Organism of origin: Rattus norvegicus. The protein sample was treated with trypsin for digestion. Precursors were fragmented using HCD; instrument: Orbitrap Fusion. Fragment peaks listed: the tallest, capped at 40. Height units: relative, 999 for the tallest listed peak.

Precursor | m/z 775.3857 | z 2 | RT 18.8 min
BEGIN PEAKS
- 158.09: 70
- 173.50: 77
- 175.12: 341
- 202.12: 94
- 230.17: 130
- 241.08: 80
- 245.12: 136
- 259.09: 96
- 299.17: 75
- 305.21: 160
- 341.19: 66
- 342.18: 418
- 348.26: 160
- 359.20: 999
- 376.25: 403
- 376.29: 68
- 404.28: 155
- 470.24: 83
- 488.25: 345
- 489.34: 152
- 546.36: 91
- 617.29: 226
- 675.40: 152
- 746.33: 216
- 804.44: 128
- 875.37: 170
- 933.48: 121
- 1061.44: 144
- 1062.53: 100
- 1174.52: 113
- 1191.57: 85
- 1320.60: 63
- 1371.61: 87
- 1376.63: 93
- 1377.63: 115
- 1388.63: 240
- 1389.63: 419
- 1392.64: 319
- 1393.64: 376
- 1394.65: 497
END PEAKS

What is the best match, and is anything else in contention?
- (tmtpro)-ALGEEEEEPSR - 99%

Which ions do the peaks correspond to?
359.20 y3
342.18 y3-NH3
376.25 b1
488.25 y4
175.12 y1
617.29 y5
746.33 y6
875.37 y7
305.21 intact tag
348.26 a1
675.40 b4
489.34 b2
1061.44 y9
245.12 y2-NH3
804.44 b5
933.48 b6
1174.52 y10
1062.53 b7
259.09 int(EE)
546.36 b3
1191.57 b8
470.24 y4-H2O
241.08 int(EE-H2O)
158.09 y1-NH3
341.19 y3-H2O